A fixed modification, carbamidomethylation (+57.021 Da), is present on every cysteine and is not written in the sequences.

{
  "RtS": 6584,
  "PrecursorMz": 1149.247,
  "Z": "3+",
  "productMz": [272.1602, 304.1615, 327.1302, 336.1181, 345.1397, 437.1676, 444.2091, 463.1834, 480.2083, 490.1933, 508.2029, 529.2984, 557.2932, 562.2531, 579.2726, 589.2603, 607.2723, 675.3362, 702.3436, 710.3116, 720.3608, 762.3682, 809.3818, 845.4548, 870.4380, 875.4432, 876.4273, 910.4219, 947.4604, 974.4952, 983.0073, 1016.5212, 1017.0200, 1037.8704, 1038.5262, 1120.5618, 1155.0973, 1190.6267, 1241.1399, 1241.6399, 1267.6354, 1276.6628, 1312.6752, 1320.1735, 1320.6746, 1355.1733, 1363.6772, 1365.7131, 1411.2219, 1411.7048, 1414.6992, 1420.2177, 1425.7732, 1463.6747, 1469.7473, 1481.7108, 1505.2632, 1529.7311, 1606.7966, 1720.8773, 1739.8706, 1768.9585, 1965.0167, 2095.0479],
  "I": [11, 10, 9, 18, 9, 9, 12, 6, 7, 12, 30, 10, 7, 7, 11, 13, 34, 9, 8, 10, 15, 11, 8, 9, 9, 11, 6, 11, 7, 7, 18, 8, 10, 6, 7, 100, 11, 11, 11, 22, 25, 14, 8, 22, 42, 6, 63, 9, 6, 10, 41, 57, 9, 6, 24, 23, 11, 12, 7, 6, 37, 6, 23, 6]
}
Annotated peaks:
304.1615: y2 +ER
710.3116: y5 +NYE
809.3818: y6 +V
910.4219: y7 +T
1120.5618: y9 +PL
1267.6354: y10 +F
1414.6992: y11 +F
1529.7311: y12 +D
1739.8706: y14 +PL
870.4380: y14^2
1965.0167: y16 +PK
983.0073: y16^2
1155.0973: y19^2 +SKE
1190.6267: y20^2 +A
1241.1399: y21^2 +T
1276.6628: y22^2 +A
1320.1735: y23^2 +S
1363.6772: y24^2 +S
1420.2177: y25^2 +L
1469.7473: y26^2 +V
1505.2632: y27^2 +A
336.1181: b3 +YGD
437.1676: b4 +T
508.2029: b5 +A
607.2723: b6 +V
720.3608: b7 +L
1481.7108: b15
1016.5212: b20^2
974.4952: y16-NH3^2
1038.5262: y17-H2O^2
1355.1733: y24-NH3^2
1411.2219: y25-H2O^2
1411.7048: y25-NH3^2
490.1933: b5-H2O
589.2603: b6-H2O
702.3436: b7-H2O
947.4604: b10-H2O
480.2083: a5
272.1602: internal TAV
345.1397: internal GDTA
1017.0200: b20^2 13C
1241.6399: y21^2 13C
1320.6746: y23^2 13C
Call: YGDTAVLSSATASKEPKPLDFFPLTVNYEER
Reliability: 99%
Modified residues: none | Molecular formula: C156H237N37O51 | Calculated monoisotopic mass: 3444.7089 Da | Matched intensity: 83% | Protein match: Polyribonucleotide nucleotidyltransferase (pnp, A0ABM5LWP3) | Location: 36-66 | Observed mass: 3444.719 Da

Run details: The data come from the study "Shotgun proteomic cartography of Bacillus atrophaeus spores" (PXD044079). This one is from Bacillus atrophaeus ATCC 9372. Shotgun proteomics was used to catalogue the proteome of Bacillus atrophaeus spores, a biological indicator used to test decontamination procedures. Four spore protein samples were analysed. Sample details: strain: ATCC 9372; material: spores; extract: SDS-PAGE single band, trypsin digest. Proteolysis: trypsin. Instrument | Q Exactive HF.